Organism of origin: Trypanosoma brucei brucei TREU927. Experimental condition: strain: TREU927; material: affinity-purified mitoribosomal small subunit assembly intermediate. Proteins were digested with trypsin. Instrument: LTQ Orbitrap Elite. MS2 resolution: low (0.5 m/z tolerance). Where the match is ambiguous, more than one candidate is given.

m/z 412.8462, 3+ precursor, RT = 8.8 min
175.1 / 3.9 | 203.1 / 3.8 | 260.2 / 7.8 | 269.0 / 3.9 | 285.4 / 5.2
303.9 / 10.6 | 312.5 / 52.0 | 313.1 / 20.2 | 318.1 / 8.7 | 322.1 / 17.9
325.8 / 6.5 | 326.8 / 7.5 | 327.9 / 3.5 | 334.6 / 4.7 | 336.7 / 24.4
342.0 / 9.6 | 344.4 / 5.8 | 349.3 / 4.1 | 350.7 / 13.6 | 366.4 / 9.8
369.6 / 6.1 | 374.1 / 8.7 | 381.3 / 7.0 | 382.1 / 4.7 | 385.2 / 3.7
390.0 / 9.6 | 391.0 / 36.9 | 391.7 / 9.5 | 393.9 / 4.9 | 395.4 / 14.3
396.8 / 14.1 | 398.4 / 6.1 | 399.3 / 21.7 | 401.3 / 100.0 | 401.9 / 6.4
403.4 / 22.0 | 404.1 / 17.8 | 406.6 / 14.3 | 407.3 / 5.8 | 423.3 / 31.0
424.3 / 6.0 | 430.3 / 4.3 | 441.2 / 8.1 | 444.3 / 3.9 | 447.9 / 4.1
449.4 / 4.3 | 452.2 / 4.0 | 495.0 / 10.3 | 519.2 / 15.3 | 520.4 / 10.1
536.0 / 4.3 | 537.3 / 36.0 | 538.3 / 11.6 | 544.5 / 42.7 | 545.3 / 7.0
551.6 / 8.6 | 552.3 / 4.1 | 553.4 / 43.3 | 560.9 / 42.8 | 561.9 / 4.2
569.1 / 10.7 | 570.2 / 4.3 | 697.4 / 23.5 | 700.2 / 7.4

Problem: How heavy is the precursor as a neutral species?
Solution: Applying (m/z − 1.00728) × 3 yields 1235.517 Da.

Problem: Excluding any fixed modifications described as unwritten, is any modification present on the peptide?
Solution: None.

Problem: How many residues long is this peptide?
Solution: It contains 10 residues.

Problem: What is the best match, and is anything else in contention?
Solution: MGHDQMNTFR
Est. probability: 99%
Alternatives: none found

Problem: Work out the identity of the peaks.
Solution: 175.1 -> y1 | 322.1 -> y2 | 334.6 -> y5^2 | 350.7 -> b6^2 | 423.3 -> y3 | 424.3 -> y3 M+1 | 441.2 -> b4 | 519.2 -> y4-18 | 537.3 -> y4 | 538.3 -> y4 M+1 | 553.4 -> y9^2 | 569.1 -> b5 | 570.2 -> b5 M+1 | 700.2 -> b6

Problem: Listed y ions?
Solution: y1, y2, y3, y4, y5 and y9.

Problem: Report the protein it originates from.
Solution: Mitochondrial RNA binding complex 1 subunit (Tb04.1D20.380, Q57Y19), residues 427 to 436 (shared; other genes: 1).

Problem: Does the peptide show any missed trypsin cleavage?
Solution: Zero.

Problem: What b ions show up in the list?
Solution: b4, b5 and b6.